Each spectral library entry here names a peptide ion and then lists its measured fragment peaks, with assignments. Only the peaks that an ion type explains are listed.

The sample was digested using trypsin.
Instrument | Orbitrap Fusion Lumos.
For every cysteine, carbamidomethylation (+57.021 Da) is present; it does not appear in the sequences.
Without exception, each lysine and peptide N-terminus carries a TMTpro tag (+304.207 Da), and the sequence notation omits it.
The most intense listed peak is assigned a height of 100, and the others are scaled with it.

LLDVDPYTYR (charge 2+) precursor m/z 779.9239
175.1184 : 5 <y1>;
305.2141 : 6 <cleaved tag>;
321.1550 : 2 <y2-NH3>;
338.1816 : 2 <y2>;
362.1693 : 3 <internal-PYT>;
390.3029 : 2 <a1>;
418.2972 : 11 <b1>;
531.3817 : 2 <b2>;
646.4065 : 9 <b3>;
681.3372 : 2 <y5-H2O>;
682.3175 : 5 <y5-NH3>;
699.3428 : 100 <y5>;
860.5022 : 25 <b5>;
913.4365 : 6 <y7>;
1028.4636 : 2 <y8>;
1141.5483 : 3 <y9>
Confidence: almost certain